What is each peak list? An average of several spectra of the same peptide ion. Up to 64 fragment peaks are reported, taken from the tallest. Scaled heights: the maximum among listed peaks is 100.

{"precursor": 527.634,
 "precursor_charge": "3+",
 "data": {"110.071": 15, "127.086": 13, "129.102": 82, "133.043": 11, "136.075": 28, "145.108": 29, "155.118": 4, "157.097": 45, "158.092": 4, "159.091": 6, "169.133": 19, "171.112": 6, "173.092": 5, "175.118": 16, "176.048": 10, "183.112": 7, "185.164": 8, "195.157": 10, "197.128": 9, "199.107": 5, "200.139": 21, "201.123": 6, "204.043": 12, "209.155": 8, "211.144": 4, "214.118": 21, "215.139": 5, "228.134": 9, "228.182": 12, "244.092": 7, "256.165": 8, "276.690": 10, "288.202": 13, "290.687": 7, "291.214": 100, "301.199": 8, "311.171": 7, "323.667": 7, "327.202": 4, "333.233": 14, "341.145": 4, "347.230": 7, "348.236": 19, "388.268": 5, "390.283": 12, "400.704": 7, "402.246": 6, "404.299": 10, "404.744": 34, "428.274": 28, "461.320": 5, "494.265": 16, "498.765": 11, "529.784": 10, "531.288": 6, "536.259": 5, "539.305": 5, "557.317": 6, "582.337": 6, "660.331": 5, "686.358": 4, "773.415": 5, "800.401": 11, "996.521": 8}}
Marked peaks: 175.118 y1 +R; 288.202 y2 +L; 531.288 y4 +NE; 660.331 y5 +E; 773.415 y6 +I; 209.155 b1++ +(+144.10)-K(+144.10); 290.687 b2++ +Y; 347.230 b3++ +L; 404.744 b4++ +D; 158.092 y1-NH3; 136.075 Y immonium; 145.108 cleaved tag
ID: (+144.10)-K(+144.10)YLDIENELR - very strong
Chemical formula: C65[13C]6H117N17[15N]2O21
Theoretical neutral mass: 1579.8813 Da
Explained intensity: 19%

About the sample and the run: The analysed material came from Plasmodium falciparum. Fragmented using HCD.